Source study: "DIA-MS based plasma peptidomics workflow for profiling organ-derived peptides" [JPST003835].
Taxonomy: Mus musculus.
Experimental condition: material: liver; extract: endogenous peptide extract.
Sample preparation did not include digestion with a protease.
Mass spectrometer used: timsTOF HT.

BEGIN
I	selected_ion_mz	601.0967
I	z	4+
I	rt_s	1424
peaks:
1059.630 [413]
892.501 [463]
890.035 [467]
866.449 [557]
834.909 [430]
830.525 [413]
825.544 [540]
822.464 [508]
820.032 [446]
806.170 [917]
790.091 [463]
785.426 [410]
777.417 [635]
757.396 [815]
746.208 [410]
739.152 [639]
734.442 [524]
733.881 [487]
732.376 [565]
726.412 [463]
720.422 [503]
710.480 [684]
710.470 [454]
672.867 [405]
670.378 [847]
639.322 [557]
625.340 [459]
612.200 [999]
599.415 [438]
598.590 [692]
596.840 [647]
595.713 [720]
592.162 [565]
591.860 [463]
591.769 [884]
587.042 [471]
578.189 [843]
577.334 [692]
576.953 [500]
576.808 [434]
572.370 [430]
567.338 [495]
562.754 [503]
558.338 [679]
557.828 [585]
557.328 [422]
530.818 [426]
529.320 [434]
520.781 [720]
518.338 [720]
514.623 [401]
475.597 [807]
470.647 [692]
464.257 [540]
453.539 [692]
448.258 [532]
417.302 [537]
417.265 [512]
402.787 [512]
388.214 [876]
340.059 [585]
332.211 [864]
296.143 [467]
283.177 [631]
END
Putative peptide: FANKRVLVETEGPAGVAVM(ox)KLR - 60%
Measured neutral mass: 2400.358 Da
Peak assignments: b9++ = 529.320 | y11++ = 557.828 | precursor-NH3++++ = 596.840 | b12++ = 672.867 | b15++ = 785.426